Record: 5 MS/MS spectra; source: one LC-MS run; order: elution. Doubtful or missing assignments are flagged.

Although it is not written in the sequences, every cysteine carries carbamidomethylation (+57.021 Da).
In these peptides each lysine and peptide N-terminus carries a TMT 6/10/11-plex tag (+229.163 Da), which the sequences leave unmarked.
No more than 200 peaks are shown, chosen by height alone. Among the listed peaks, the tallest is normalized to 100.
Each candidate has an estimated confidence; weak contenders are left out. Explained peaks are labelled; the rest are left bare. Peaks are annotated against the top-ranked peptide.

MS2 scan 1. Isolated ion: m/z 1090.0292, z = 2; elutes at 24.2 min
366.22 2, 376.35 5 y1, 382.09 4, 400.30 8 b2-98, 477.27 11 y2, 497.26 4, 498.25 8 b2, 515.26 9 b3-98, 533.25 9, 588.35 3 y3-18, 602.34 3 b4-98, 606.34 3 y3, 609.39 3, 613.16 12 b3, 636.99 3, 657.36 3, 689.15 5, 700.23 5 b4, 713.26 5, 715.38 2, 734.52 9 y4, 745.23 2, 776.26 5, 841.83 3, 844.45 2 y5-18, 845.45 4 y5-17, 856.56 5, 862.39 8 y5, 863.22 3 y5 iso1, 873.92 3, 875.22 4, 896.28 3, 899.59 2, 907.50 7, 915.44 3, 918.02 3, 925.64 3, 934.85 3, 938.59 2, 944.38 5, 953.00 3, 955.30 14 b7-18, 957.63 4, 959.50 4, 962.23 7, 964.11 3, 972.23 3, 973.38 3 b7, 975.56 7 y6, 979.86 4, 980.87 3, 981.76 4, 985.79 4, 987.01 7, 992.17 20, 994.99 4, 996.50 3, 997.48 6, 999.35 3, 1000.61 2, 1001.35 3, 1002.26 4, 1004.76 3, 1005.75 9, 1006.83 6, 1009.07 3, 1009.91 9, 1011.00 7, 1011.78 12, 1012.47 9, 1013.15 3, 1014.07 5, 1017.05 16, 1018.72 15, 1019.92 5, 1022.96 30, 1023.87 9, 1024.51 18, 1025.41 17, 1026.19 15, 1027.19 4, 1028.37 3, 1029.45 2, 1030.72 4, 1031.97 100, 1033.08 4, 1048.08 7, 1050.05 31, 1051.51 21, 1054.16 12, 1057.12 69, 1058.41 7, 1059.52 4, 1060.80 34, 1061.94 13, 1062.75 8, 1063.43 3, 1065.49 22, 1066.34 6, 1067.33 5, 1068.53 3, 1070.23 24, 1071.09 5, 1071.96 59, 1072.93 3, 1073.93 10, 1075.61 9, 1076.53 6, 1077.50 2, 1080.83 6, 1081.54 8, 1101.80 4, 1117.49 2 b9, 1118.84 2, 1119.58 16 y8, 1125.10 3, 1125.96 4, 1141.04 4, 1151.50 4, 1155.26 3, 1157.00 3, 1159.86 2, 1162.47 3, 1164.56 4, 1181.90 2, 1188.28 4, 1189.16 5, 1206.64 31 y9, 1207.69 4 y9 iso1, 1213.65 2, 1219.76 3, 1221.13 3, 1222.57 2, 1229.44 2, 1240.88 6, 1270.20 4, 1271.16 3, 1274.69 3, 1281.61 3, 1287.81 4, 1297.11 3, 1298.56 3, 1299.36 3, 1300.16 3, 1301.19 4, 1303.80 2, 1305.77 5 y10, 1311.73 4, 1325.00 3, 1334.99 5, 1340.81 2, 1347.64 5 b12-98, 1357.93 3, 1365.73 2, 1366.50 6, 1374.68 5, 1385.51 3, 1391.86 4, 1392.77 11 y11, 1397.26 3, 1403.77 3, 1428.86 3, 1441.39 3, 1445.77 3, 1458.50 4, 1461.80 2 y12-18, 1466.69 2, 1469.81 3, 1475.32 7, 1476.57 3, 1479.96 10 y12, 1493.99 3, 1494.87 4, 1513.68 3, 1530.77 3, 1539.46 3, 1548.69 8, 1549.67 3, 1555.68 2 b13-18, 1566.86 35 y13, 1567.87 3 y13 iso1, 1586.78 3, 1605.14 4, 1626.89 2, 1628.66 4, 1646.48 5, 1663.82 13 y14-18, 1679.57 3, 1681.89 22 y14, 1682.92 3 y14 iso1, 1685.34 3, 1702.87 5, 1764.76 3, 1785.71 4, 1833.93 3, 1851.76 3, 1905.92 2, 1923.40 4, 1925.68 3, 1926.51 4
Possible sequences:
1) S[+79.9663]TDSSSVSGSLQQETK [low, 60%]
2) STDS[+79.9663]SSVSGSLQQETK [very low, 20%]
3) ST[+79.9663]DSSSVSGSLQQETK [very low, 15%]
These differ only in where the modification sits.
Organism: Homo sapiens

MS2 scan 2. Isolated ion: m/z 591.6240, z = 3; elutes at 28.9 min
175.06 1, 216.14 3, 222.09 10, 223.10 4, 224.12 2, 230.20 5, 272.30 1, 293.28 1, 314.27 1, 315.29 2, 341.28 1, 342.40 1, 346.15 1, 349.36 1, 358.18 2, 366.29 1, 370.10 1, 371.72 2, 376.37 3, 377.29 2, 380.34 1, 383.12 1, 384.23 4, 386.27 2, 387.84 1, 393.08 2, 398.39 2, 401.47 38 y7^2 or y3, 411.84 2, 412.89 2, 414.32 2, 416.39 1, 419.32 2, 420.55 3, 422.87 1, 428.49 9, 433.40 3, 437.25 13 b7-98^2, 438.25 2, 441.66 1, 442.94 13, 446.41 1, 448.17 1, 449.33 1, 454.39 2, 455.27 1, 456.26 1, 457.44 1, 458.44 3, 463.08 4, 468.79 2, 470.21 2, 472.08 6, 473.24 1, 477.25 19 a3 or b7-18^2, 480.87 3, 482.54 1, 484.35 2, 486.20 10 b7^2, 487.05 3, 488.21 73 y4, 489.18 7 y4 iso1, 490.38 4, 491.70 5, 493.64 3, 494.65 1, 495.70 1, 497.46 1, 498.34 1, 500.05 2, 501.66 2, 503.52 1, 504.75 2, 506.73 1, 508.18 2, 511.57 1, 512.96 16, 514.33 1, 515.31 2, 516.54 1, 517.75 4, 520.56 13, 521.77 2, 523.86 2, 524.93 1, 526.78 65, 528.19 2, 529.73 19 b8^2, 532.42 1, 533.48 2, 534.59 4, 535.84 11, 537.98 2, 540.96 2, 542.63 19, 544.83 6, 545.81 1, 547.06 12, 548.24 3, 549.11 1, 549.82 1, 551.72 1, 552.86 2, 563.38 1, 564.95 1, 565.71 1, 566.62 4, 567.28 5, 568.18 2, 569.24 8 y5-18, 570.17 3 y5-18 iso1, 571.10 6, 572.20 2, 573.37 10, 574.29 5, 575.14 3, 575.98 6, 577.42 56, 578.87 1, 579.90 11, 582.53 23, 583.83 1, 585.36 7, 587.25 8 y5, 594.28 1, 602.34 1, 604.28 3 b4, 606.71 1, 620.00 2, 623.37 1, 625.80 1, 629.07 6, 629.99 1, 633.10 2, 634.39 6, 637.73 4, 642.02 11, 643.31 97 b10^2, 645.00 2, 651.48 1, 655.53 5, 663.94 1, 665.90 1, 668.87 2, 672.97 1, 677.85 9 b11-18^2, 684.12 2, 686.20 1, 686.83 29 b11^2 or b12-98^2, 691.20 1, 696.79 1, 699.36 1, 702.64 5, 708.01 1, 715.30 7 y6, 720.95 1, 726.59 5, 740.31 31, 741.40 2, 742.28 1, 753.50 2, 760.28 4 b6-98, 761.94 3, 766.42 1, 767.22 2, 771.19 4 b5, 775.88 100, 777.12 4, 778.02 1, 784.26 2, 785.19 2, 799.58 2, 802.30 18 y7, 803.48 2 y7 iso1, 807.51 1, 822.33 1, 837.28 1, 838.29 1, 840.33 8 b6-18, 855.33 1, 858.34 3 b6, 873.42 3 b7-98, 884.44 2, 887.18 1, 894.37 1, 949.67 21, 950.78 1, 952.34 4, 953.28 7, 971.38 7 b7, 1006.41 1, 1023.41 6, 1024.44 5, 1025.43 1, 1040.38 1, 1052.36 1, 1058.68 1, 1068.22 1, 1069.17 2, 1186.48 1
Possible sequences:
1) TSSVS[+79.9663]SISQVSPER [low, 60%]
2) TS[+79.9663]SVSSISQVSPER [very low, 15%]
3) TSS[+79.9663]VSSISQVSPER [very low, 10%]
4) TSSVSS[+79.9663]ISQVSPER [very low, 5%]
These differ only in where the modification sits.
Organism: Homo sapiens

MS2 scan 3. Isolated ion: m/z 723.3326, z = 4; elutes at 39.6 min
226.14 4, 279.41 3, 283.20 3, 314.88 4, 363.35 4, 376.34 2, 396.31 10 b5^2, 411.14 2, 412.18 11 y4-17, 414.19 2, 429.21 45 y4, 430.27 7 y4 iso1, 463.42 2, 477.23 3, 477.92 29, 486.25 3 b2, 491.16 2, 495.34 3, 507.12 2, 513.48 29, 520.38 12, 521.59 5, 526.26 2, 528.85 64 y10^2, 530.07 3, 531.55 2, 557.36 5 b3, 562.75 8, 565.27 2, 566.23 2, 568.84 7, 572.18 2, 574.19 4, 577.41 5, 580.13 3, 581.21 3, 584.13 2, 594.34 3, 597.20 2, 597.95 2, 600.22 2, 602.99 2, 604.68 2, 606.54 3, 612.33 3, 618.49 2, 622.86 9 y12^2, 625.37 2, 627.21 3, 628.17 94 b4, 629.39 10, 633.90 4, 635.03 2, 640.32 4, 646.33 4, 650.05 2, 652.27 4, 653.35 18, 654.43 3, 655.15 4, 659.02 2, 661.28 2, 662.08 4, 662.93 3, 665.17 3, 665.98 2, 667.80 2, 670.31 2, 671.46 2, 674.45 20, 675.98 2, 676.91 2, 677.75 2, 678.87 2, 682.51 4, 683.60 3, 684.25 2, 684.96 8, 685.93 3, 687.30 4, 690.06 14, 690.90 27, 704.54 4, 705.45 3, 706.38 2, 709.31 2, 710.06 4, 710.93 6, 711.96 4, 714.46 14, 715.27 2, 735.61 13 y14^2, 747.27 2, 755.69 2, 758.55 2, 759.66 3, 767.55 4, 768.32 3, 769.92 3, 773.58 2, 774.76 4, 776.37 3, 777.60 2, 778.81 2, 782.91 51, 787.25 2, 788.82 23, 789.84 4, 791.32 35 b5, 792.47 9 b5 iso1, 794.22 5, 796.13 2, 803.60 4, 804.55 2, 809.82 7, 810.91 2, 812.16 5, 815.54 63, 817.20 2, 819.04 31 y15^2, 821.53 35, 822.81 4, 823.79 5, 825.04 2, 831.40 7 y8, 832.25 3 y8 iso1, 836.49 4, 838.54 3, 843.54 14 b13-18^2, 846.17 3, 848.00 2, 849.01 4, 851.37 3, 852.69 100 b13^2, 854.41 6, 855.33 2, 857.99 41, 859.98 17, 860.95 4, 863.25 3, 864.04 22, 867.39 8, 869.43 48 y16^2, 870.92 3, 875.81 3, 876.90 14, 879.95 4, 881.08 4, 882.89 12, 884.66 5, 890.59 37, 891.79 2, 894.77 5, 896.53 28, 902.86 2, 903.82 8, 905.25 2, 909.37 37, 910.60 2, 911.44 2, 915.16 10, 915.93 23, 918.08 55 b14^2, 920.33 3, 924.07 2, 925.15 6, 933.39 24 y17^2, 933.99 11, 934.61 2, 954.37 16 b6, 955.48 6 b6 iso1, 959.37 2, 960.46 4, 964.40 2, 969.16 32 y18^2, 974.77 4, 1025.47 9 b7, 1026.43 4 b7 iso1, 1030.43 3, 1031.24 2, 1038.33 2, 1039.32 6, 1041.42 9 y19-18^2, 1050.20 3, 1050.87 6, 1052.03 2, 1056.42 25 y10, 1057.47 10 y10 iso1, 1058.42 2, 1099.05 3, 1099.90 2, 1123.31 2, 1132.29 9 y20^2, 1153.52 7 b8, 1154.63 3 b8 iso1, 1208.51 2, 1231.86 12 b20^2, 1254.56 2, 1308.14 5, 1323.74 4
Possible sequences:
1) QQAAYYAQTS[+79.9663]PQGMPQHPPAPQGQ [fairly high, 90%]
2) QQAAYYAQT[+79.9663]SPQGMPQHPPAPQGQ [very low, 10%]
These differ only in where the modification sits.
Molecular formula: C120[13C]4H186N34[15N]O41PS; Precursor mass error: -3.3 ppm; Cleavages seen: 14 of 23; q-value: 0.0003; Organism: Homo sapiens

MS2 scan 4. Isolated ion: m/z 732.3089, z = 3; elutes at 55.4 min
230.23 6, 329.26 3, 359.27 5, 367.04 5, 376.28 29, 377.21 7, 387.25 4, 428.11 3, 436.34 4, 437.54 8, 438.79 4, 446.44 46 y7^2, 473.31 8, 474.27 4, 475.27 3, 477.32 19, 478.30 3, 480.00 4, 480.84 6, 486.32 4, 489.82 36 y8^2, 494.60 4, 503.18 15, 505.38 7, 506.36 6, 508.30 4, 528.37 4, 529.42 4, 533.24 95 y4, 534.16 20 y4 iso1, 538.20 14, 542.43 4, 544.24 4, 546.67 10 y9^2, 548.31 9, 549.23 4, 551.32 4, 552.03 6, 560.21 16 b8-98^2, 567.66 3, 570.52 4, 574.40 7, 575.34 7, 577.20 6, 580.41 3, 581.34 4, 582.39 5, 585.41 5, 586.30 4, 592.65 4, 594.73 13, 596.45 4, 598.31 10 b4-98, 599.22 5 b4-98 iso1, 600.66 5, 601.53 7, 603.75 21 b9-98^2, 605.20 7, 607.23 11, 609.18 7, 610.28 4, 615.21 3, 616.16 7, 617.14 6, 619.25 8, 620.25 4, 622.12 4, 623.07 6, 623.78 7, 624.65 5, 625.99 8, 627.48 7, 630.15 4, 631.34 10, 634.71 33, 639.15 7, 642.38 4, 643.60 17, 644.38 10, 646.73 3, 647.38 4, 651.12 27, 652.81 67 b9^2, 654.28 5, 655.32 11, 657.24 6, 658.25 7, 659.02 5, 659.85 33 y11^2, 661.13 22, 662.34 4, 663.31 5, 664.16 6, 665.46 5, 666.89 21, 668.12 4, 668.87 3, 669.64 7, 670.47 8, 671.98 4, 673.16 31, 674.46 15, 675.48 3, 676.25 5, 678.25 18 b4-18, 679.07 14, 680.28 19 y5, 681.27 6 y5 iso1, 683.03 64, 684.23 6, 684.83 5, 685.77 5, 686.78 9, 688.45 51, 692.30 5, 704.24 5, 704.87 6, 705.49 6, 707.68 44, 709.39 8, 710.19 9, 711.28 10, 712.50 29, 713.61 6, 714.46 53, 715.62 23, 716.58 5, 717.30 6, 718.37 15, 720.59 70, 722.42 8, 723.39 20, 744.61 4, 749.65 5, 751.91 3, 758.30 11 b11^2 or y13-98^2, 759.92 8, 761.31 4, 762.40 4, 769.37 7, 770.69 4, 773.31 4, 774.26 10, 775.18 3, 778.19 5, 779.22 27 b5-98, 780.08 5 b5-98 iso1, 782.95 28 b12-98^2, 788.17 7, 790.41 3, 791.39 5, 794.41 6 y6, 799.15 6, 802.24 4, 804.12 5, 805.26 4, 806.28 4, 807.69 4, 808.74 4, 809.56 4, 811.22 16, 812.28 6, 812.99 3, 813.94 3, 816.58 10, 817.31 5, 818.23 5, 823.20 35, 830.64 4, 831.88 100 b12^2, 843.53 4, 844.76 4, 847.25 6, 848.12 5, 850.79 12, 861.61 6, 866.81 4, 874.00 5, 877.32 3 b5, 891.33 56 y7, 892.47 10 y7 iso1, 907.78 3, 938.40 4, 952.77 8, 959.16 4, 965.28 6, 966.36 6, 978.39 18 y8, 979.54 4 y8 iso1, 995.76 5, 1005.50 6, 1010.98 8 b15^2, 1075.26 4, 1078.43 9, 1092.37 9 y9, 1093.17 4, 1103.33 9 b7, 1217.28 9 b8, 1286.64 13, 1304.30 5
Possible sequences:
1) S[+79.9663]ANNT[+79.9663]PENSPNFPNFR [high, 99%]
Molecular formula: C85[13C]4H134N25[15N]O35P2; Precursor mass error: -1.6 ppm; Cleavages seen: 8 of 15; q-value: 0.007; Organism: Homo sapiens

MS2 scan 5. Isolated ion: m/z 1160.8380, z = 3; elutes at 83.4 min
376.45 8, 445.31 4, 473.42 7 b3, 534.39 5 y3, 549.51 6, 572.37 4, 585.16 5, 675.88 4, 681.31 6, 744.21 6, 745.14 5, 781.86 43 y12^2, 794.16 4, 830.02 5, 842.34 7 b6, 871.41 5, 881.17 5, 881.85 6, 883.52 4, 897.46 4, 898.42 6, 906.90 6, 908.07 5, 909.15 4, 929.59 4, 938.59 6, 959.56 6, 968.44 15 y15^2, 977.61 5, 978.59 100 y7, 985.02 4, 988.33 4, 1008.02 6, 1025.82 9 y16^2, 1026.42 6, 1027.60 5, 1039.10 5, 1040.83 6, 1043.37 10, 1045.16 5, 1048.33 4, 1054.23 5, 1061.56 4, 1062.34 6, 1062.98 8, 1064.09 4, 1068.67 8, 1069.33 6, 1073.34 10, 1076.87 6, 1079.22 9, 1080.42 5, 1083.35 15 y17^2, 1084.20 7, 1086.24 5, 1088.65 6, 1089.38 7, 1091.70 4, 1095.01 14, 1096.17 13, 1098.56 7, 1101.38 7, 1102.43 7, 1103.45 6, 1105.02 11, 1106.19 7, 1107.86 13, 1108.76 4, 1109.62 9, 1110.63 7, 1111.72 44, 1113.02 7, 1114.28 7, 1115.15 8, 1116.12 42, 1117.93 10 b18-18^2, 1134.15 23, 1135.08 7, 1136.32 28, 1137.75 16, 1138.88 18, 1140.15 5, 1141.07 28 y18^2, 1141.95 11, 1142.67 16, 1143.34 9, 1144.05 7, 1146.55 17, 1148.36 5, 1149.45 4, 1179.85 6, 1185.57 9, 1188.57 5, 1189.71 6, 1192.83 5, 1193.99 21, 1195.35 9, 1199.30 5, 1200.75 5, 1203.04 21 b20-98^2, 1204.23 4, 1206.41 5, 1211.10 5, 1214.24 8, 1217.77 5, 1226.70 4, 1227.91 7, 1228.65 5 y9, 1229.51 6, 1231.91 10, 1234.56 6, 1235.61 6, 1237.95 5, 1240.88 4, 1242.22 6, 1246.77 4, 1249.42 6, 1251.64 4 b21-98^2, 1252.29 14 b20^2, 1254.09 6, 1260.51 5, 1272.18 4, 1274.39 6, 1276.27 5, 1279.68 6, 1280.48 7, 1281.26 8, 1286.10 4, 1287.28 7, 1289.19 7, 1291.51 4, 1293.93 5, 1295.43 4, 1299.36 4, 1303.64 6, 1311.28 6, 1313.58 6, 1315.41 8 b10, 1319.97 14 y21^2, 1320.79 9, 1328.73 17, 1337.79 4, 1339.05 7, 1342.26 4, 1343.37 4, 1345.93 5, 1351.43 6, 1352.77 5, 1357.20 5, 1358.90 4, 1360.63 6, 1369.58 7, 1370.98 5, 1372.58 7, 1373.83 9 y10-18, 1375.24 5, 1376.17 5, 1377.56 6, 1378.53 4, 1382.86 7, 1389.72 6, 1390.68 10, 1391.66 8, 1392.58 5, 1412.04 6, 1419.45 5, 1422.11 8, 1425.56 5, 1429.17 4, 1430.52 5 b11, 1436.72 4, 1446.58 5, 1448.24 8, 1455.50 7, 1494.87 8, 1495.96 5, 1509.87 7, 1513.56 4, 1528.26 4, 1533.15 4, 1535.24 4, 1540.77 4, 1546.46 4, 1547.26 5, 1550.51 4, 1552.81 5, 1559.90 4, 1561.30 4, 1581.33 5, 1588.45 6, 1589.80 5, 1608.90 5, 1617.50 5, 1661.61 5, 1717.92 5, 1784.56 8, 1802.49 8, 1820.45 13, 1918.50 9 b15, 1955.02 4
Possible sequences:
1) SGVSS[+79.9663]DNEDDDDEEDGNYLHPSLFASK [low, 45%]
2) SGVS[+79.9663]SDNEDDDDEEDGNYLHPSLFASK [low, 45%]
These differ only in where the modification sits.
Organism: Homo sapiens

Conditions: Derived from Homo sapiens. Nuclear/cytosolic fractionation; LysC/trypsin digestion, TMT labelling and pooling, Fe-NTA phosphopeptide enrichment, high-pH reversed-phase fractionation (6 fractions); nanoLC on Accucore150 C18, Orbitrap Fusion Lumos, SPS-MS3 TMT. The sample: strain: HEK293T; material: cells; extract: phosphopeptide enrichment (Fe-NTA); fraction: 4. Protein digestion was performed with trypsin. Note that the data were acquired on Orbitrap Fusion Lumos with CID fragmentation. Fragment masses are of low resolution, good to about 0.5 m/z.